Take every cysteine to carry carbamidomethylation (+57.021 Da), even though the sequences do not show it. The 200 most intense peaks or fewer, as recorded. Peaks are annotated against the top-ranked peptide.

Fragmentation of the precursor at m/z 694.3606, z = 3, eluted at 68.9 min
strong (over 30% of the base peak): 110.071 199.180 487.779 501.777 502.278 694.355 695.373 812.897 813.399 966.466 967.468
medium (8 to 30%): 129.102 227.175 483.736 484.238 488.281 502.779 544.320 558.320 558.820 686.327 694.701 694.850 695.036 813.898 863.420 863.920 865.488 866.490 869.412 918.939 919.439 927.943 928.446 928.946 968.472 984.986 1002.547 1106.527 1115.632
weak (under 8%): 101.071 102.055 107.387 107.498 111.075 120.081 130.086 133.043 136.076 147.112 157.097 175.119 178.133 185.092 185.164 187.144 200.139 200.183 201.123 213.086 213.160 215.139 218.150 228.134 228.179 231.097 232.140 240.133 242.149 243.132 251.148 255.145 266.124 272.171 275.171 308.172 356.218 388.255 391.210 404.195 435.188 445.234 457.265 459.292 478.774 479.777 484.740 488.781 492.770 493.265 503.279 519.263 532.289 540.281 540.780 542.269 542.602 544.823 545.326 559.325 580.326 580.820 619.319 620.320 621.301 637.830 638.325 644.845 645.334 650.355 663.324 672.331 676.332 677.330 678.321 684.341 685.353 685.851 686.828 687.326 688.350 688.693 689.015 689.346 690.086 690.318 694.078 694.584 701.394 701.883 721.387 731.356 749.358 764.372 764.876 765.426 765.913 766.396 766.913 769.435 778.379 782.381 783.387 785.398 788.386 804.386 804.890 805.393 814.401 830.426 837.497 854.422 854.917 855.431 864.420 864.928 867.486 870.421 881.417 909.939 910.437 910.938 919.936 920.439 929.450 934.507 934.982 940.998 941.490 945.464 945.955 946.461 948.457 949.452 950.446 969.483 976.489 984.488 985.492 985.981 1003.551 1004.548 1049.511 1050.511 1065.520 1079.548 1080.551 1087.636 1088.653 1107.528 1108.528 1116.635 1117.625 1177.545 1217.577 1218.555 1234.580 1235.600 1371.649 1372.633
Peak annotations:
* 147.11 = y1 +K
* 218.15 = y2 +A
* 275.17 = y3 +G
* 388.26 = y4 +L
* 459.29 = y5 +A
* 721.39 = y7 +FD
* 881.42 = y8 +C
* 1049.51 = y10 +PA
* 1106.53 = y11 +G
* 1234.58 = y12 +Q
* 1371.65 = y13 +H
* 686.33 = y13^2
* 764.37 = y15^2 +GV
* 812.90 = y16^2 +P
* 863.42 = y17^2 +T
* 927.94 = y18^2 +E
* 984.49 = y19^2 +L
* 227.18 = b2 +LL
* 356.22 = b3 +E
* 457.27 = b4 +T
* 129.10 = y1-H2O
* 130.09 = y1-NH3
* 200.14 = y2-H2O
* 201.12 = y2-NH3
* 804.39 = y16-NH3^2
* 854.42 = y17-H2O^2
* 918.94 = y18-H2O^2
* 199.18 = a2
* 688.35 = parent-H2O^3
* 694.36 = parent^3
* 242.15 = internal ALG
* 391.21 = internal PGVH
* 101.07 = imm. Q
* 102.06 = imm. E
* 110.07 = imm. H
* 120.08 = imm. F
* 133.04 = imm. C(cam)
* 111.08 = imm. H 13C
* 200.18 = a2 13C
* 228.18 = b2 13C
* 686.83 = y13^2 13C
* 687.33 = y13^2 13C2
* 764.88 = y15^2 13C
* 804.89 = y16-NH3^2 13C
* 805.39 = y16-NH3^2 13C2
* 813.40 = y16^2 13C
* 813.90 = y16^2 13C2
* 814.40 = y16^2 13C3
* 854.92 = y17-H2O^2 13C
* 863.92 = y17^2 13C
* 864.42 = y17^2 13C2
* 864.93 = y17^2 13C3
* 919.44 = y18-H2O^2 13C
* 919.94 = y18-H2O^2 13C2
* 920.44 = y18-H2O^2 13C3
* 928.45 = y18^2 13C
* 928.95 = y18^2 13C2
* 929.45 = y18^2 13C3
* 984.99 = y19^2 13C
* 985.49 = y19^2 13C2
* 1050.51 = y10 13C
* 1107.53 = y11 13C
* 1108.53 = y11 13C2
Ranked matches:
1) LLETPGVHQGPACFDALGAK (prob. 90%)
Modified residues: only the fixed ones; Error: +9.0 ppm; Explained intensity: 39%; Bond coverage: 16 of 19; Neutral mass: 2080.060 Da; Stretches of unproven order: G6-V7, P11-A12, F14-D15

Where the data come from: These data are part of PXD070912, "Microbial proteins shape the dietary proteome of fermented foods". The digest was prepared with trypsin. Instrument: Orbitrap Exploris 480, HCD.